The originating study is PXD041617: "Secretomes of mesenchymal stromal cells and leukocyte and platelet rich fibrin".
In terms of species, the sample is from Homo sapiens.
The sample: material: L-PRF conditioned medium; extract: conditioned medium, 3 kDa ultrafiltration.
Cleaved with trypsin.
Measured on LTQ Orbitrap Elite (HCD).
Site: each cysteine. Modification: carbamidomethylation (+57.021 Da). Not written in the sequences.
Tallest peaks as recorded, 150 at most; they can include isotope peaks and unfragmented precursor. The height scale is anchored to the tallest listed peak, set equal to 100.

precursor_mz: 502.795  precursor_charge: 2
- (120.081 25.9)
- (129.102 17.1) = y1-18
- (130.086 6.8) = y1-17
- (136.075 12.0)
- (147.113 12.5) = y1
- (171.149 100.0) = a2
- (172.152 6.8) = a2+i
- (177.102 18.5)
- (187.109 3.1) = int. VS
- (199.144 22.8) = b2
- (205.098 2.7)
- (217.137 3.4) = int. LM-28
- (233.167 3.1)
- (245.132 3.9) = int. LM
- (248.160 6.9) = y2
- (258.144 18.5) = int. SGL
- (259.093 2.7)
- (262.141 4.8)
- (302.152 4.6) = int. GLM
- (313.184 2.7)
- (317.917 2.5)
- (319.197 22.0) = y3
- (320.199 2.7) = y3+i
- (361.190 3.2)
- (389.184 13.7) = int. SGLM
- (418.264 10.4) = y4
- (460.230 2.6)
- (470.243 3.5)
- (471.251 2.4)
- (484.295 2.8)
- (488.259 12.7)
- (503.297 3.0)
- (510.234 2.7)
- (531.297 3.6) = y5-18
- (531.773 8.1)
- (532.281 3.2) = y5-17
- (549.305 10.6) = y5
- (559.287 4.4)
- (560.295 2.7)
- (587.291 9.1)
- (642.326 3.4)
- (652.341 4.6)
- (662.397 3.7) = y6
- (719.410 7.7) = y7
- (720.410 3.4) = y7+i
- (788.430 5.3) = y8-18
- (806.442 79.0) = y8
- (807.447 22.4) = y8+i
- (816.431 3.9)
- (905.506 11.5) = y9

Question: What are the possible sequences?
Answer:
1. VVSGLMVATK: secure, 99%